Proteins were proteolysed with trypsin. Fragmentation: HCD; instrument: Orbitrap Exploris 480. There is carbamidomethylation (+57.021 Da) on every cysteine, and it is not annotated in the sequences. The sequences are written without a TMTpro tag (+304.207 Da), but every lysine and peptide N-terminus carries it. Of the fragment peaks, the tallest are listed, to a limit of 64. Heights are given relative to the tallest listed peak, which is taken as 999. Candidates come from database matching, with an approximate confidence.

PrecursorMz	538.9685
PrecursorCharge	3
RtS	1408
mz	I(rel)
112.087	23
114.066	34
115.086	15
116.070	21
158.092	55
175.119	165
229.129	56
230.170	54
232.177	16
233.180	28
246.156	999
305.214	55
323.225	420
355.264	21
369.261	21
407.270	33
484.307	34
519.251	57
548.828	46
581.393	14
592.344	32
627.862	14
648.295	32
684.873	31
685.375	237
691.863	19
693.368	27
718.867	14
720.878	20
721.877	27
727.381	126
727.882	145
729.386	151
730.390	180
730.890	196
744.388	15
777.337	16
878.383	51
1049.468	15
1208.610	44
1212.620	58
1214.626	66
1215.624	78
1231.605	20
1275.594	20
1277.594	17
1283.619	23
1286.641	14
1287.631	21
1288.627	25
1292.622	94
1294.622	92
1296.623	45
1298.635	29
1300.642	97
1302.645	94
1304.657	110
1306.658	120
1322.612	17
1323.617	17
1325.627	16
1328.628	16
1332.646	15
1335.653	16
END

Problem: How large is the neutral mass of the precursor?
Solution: Subtract 1.00728 from the m/z and multiply the result by 3: 1613.884 Da.

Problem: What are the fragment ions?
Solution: Imm-R-NH3 112.087, y1-NH3 158.092, y1 175.119, y2-NH3 229.129, y2 246.156, whole tag 305.214, b1²⁺ 369.261, b3²⁺ 484.307, y5 519.251, b4²⁺ 548.828, b5²⁺ 592.344, b6²⁺ 627.862, y6 648.295, b7²⁺ 685.375, y7 777.337, y8 878.383

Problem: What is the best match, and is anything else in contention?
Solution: KTEESADAR
How sure: 0.99
Other contenders: n/a

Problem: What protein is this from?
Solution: Laminin subunit beta-1 (LAMB1, P07942), residues 1708 to 1716.